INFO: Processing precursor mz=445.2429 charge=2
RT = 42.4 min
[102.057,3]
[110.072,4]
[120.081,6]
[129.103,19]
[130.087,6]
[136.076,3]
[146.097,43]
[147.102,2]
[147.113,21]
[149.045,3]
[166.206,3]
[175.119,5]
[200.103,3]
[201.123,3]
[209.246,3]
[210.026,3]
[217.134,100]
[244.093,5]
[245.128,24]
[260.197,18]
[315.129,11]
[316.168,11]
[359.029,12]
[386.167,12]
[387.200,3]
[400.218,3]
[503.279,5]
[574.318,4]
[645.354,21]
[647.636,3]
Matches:
#1 (+26.02)-AFAAGADIK - fairly high, 85%
Monoisotopic mass: 888.4705 Da
Error: +0.8 ppm
Explained intensity: 71%
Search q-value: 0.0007
Measured neutral mass: 888.471 Da
Fragment assignments:
217.13 a2
245.13 b2
645.35 y7
147.11 y1
129.10 y1-H2O
260.20 y2
315.13 int AGAD
316.17 b3
120.08 imm F
130.09 y1-NH3
244.09 int GAD
503.28 y5
574.32 y6
387.20 b4
200.10 int AAG

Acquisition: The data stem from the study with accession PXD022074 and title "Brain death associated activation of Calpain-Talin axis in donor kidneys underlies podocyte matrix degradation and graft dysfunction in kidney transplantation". The sample was taken from Homo sapiens. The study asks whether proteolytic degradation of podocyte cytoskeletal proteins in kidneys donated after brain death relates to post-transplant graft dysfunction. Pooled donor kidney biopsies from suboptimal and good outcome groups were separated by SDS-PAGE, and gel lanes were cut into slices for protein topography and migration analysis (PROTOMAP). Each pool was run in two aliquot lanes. Sample conditions: run type: fraction series; material: kidney cortex biopsy, pooled; fraction: gel slice 18. Cleaved with trypsin. The instrument was Q Exactive HF.